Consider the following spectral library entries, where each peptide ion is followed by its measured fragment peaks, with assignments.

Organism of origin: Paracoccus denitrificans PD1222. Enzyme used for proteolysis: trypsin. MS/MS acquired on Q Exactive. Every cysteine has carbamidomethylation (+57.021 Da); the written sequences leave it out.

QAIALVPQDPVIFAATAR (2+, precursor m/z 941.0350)
1285.691 (I=999) "y12"
785.467 (I=433)
945.553 (I=308) "y9"
384.224 (I=245) "b4"
367.198 (I=195) "b4-NH3"
313.187 (I=183) "b3"
1384.761 (I=163) "y13"
483.294 (I=128)
497.307 (I=101) "b5"
200.103 (I=89) "b2"
480.281 (I=88) "b5-NH3"
256.166 (I=82) "int(AIA)"
1199.650 (I=76)
185.129 (I=70) "int(AI)"
1328.677 (I=64)
369.250 (I=61) "int(AIAL)"
296.161 (I=58) "b3-NH3"
366.216 (I=49) "b4-H2O"
175.119 (I=48) "y1"
479.297 (I=46) "b5-H2O"
596.381 (I=46) "b6"
469.311 (I=45) "a5"
214.118 (I=44)
551.356 (I=44)
438.272 (I=42) "int(LVPQ)"
1568.885 (I=42) "y15"
442.229 (I=41)
258.109 (I=41)
1497.834 (I=38) "y14"
228.134 (I=38)
355.234 (I=38)
341.145 (I=38) "int(PQD)"
1143.612 (I=37)
298.212 (I=36) "int(IAL)"
182.093 (I=36) "b2-H2O"
1170.615 (I=36)
412.256 (I=36)
452.288 (I=33)
226.119 (I=32) "int(PQ)"
371.194 (I=32)
1060.579 (I=31) "y10"
136.076 (I=31)
568.383 (I=31) "a6"
1029.541 (I=30)
157.134 (I=29) "int(AI-CO)"
1171.596 (I=29)
130.065 (I=29)
329.145 (I=28)
510.290 (I=28)
421.253 (I=27)
643.845 (I=27)
1441.750 (I=27)
172.108 (I=27) "a2"
299.171 (I=26)
339.203 (I=26)
578.365 (I=26) "b6-H2O"
268.165 (I=26)
636.344 (I=25) "y6"
468.319 (I=25)
555.318 (I=25)
295.177 (I=25) "b3-H2O"
466.266 (I=24)
397.210 (I=22)
341.257 (I=21)
Confidence: very high

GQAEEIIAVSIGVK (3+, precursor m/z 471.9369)
665.379 (I=999)
518.310 (I=985)
198.059 (I=720)
120.081 (I=695)
673.423 (I=657) "y7"
175.119 (I=595)
279.084 (I=489)
104.054 (I=473)
147.113 (I=402) "y1"
503.319 (I=366) "y5"
203.086 (I=359)
602.386 (I=303) "y6"
136.076 (I=255)
201.123 (I=173)
129.102 (I=171) "y1-H2O"
187.090 (I=159)
215.086 (I=152)
330.130 (I=146) "int(AEE)"
258.124 (I=135)
201.087 (I=132)
303.175 (I=125)
362.156 (I=117)
143.118 (I=116)
130.086 (I=111) "y1-NH3"
200.139 (I=107)
169.061 (I=106) "b2-NH3"
303.205 (I=104) "y3"
611.275 (I=101) "b6-NH3"
169.097 (I=101)
786.501 (I=95) "y8"
426.157 (I=94)
186.087 (I=88) "b2"
102.056 (I=87) "imm(E)"
110.072 (I=85)
199.179 (I=85)
158.093 (I=80) "a2"
Confidence: very high